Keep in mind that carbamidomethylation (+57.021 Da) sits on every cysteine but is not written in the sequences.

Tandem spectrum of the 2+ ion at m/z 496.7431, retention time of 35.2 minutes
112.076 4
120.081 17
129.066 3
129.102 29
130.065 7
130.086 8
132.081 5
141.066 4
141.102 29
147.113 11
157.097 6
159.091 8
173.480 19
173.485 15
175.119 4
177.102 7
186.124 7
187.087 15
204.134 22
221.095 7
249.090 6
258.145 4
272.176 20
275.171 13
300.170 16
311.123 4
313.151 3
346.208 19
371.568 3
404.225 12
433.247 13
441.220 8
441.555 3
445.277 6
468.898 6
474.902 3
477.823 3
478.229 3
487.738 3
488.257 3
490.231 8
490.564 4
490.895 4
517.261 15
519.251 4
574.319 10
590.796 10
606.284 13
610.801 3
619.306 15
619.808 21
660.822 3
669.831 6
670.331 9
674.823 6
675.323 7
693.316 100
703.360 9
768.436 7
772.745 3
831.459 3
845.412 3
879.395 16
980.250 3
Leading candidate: LWSSDQTR (99%)
Modifications: none
Molecular formula: C42H65N13O15
Calculated monoisotopic mass: 991.4723 Da
Matched intensity: 30%
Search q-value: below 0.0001
Protein: fructose-bisphosphate aldolase (CHLRE_02g093450v5, A8I9H5)
Residues: 306-313
Precursor neutral mass: 991.472 Da
Order not shown by the fragments: Q6-T7
What each peak is: Imm-W 159.091 | y1 175.119 | a2 272.176 | b2 300.170 | y3 404.225 | precursor-H2O^2 487.738 | y4 519.251 | y5 606.284 | y6 693.316 | y7 879.395
Further peaks fit a co-eluting peptide: M[+15.9949]TGFSDKEEVAAGK (3+, m/z 495.90): y1 147.113 | y2 204.134 | b2 249.090 | y3 275.171 | y4 346.208 | y5 445.277 | y6 574.319 | y7 703.360 | y8 831.459

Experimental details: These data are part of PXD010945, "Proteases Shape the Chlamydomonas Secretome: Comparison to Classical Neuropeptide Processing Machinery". In terms of species, the sample is from Chlamydomonas reinhardtii. Sample conditions: material: soluble secretome of mating gametes; extract: SDS-PAGE gel slice, tryptic digest. For digestion, trypsin was used. Peptides were fragmented with HCD and the spectra were recorded on Orbitrap Fusion.